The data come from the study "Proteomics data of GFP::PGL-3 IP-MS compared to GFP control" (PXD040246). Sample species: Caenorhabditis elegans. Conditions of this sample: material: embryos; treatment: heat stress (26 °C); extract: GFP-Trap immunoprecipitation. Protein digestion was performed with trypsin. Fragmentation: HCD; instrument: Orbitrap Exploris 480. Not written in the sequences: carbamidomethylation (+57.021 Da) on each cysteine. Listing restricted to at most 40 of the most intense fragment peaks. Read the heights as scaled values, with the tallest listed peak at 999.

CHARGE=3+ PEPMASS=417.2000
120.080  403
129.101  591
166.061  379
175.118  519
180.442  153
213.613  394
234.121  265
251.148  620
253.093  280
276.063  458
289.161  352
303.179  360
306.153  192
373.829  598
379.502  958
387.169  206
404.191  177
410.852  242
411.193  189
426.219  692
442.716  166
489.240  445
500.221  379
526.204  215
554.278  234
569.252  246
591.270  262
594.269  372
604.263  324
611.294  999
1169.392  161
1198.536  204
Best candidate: LHDCIGQHNR (confident)
Modifications: only the fixed ones | Monoisotopic mass: 1248.5782 Da | Precursor mass error: -0.0 ppm | Matched intensity: 58% | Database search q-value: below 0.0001
What each peak is:
- 175.118: y1
- 213.613: y3++
- 251.148: b2
- 253.093: internal HD
- 276.063: internal DC
- 289.161: y2
- 306.153: y5++
- 379.502: y9+++
- 411.193: prec-H2O+++
- 426.219: y3
- 442.716: y7++
- 500.221: y8++
- 526.204: b4
- 554.278: y4
- 594.269: y5-NH3
- 611.294: y5